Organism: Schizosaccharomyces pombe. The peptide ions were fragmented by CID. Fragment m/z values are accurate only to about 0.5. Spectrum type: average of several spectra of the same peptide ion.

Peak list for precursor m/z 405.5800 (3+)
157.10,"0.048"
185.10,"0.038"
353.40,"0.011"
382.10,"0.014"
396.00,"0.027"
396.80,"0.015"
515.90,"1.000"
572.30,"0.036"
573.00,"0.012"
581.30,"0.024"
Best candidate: ALGRPPLYVTK, probability 0.90
Modifications: none
Elemental formula: C57H95N15O14
Theoretical neutral mass: 1213.7183 Da
Backbone bonds with an ion: 2 of 10
Protein: Probable eukaryotic translation initiation factor 5 (tif5, Q09689)
Taxon: Schizosaccharomyces pombe
Fragment ions:
ion	m/z
a2	157.10
b2	185.10
y9(2+)	515.90
y10(2+)	572.30